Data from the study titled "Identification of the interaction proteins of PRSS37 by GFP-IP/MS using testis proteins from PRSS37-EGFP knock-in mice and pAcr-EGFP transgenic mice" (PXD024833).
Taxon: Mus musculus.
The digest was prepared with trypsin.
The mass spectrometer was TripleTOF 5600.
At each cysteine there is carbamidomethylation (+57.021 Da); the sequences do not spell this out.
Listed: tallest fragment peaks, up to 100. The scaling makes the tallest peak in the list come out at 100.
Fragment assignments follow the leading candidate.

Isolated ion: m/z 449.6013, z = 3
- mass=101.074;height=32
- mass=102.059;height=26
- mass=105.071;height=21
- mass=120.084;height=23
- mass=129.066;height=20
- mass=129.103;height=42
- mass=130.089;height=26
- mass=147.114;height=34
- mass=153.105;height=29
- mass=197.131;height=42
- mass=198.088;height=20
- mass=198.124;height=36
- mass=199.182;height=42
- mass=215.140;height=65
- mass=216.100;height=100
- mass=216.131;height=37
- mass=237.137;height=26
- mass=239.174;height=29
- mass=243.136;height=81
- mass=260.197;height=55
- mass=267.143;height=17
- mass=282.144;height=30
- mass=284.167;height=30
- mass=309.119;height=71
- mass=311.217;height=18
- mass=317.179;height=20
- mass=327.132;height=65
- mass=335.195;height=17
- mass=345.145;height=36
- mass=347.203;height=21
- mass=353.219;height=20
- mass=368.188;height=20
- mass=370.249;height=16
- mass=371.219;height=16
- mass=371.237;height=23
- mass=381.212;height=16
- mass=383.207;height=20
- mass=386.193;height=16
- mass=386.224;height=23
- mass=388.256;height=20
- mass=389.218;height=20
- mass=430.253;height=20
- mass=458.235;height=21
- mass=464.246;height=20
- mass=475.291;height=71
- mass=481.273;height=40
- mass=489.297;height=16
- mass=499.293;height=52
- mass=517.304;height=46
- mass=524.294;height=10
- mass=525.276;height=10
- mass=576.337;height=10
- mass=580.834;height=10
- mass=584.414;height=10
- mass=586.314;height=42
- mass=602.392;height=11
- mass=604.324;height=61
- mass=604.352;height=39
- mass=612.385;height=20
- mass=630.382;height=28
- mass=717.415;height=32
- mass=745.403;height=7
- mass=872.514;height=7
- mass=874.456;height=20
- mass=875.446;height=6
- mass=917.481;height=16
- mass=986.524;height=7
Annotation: {"129.103": "y1-H2O", "147.114": "y1", "198.124": "b2-H2O", "216.131": "b2", "260.197": "y2", "317.179": "b3", "388.256": "y3", "475.291": "y4", "499.293": "b5-H2O", "517.304": "b5", "586.314": "y5-H2O", "604.324": "y5", "630.382": "b6", "717.415": "y6", "872.514": "b8"}
Candidates:
  KSTLSLLESQIK - 0.99
Modifications: none
Theoretical neutral mass: 1345.7817 Da
Intensity explained: 30%
Cleavages seen: 9 of 11
Protein's organism: Mus musculus
Measured neutral mass: 1345.782 Da
Order not fixed by the main ion series: K1-S2, L4-S5